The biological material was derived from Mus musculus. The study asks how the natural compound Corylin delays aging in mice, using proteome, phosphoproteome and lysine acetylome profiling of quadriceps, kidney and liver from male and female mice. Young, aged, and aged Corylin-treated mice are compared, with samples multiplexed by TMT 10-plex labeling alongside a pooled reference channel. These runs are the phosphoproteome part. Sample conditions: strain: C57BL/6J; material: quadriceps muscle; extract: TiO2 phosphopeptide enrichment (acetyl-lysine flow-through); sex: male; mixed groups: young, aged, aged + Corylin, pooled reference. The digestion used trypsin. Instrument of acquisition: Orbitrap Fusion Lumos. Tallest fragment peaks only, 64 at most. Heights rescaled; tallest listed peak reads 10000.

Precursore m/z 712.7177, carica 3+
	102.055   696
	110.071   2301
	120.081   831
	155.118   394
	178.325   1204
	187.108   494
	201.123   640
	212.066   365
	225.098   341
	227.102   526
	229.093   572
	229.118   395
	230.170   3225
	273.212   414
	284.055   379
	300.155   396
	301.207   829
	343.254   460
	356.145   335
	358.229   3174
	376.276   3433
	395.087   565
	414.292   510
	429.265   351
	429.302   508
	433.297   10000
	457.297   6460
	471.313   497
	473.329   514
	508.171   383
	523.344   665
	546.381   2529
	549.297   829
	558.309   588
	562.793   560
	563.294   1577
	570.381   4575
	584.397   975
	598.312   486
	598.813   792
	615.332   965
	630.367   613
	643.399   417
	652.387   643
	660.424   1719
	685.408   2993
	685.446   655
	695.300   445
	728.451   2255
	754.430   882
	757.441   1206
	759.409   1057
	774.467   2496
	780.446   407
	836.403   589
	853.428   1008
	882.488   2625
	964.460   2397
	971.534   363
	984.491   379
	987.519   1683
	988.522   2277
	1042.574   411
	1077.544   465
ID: (tmt)-QVIDC(triox)QLADVNNLGK(tmt) (90%)
Modified residues: a TMT 6/10/11-plex tag on the N-terminus, trioxidation on C5 and a TMT 6/10/11-plex tag on K15; Chemical formula: C84[13C]8H156N22[15N]2O31S; Monoisotopic mass: 2135.1298 Da; Matched intensity: 60%; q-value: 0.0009; Neutral mass: 2135.131 Da; Stretches of unproven order: A8-V10
What each peak is:
internal ID-CO 201.12
internal NN 229.09
internal ID 229.12
intact tag 230.17
internal LAD 300.16
b1 358.23
y1 376.28
internal DC(triox)Q 395.09
a2 429.30
y2 433.30
b2 457.30
internal IDC(triox)Q 508.17
y3 546.38
b3 570.38
y4-NH3 643.40
y4 660.42
b4 685.41
y5-NH3 757.44
y5 774.47
b5 836.40
b6 964.46
y7-NH3 971.53
y8-NH3 1042.57
b7 1077.54